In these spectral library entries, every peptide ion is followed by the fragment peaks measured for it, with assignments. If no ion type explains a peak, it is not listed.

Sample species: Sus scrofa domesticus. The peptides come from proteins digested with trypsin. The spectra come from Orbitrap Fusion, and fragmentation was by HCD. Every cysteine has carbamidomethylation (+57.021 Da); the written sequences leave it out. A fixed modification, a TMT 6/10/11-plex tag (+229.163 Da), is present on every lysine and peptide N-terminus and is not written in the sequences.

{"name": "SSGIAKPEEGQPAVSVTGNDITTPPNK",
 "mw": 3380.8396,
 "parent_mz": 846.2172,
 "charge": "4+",
 "ions": [[684.424, 100, "y4"], [771.929, 87, "b11 2+"], [342.716, 52, "y4 2+"], [855.974, 43, "b13 2+"], [587.371, 40, "y3"], [905.508, 36, "b14 2+"], [501.821, 31, "b6 2+"], [940.019, 23, "b15-H2O 2+"], [230.170, 22, "tag ion"], [949.025, 21, "b15 2+"], [294.189, 17, "y3 2+"], [376.276, 17, "y1"], [886.519, 16, "y6"], [785.471, 13, "y5"], [989.553, 13, "b16-H2O 2+"], [388.146, 13, "int TGND"], [679.389, 12, "b9 2+"], [490.318, 12, "y2"], [1002.630, 11, "b6"], [707.901, 8, "b10 2+"], [1192.126, 7, "b20 2+"], [169.097, 6, "int PA"], [614.862, 6, "b8 2+"], [820.455, 6, "b12 2+"], [574.340, 5, "b4"], [541.226, 5, "int PEEGQ"]]}
P(correct): 0.99